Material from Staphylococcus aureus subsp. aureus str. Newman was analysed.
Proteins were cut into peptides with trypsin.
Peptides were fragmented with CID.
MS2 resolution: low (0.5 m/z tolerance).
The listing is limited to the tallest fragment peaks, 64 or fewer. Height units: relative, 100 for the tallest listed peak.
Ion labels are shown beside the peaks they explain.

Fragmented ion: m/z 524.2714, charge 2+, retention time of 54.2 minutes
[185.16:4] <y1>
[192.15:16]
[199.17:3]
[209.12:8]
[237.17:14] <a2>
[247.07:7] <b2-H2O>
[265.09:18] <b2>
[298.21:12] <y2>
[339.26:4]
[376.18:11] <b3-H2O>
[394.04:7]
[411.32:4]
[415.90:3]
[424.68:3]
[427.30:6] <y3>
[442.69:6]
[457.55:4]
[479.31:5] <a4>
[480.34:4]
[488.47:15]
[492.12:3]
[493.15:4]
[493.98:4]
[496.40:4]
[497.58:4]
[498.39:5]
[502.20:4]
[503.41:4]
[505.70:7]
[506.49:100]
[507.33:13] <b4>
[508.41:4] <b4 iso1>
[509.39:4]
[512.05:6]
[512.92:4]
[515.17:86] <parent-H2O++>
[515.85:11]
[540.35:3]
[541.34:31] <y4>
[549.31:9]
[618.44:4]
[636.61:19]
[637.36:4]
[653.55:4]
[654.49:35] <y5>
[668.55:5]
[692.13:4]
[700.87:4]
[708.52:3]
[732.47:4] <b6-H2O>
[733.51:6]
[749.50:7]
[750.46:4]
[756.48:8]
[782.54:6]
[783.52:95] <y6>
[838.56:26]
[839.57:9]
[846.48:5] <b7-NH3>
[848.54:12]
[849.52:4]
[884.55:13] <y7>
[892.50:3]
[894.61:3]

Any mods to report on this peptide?
Yes - a heavy SILAC label on R8.

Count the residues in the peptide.
Length: 8 residues.

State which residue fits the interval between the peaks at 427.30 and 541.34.
For a gap of 114.04, the match is asparagine (N), with residue mass 114.04.

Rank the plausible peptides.
  YTELNELR[+10.0083]: high

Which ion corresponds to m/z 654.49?
Ion y5 is the peak at m/z 654.49: the last 5 residues (LNELR), charge 1+.

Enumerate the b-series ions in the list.
b2 and b4.

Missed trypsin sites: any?
Missed cleavages: none.

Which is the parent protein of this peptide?
Dynamin N-terminal domain-containing protein (NWMN_1351, A0A0H3KGG7), residues 492 to 499.